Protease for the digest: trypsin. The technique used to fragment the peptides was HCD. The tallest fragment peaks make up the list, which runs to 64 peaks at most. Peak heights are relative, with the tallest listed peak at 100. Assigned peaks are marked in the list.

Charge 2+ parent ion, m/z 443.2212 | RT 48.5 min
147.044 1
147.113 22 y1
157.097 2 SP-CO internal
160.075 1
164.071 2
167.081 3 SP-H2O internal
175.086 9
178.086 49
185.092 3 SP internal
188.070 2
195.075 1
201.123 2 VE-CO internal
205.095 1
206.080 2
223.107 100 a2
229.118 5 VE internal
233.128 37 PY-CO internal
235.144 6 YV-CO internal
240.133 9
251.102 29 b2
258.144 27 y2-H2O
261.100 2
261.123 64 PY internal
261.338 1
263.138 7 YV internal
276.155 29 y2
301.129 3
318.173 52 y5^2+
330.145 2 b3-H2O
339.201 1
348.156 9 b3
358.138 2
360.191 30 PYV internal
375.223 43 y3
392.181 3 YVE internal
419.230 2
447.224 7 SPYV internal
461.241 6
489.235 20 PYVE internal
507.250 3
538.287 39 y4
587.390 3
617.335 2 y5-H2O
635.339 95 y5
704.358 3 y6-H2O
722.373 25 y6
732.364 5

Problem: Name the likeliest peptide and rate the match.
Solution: YSPYVEK [0.99]

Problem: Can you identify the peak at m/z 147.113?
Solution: Peak m/z 147.113 -> y1: the last residue (K), charge 1+.

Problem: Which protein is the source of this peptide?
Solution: SpoVR family protein (B9G79_17170, A0A1Z3NCL0, Bdellovibrio bacteriovorus), residues 165 to 171; number of other genes with the same peptide: 3.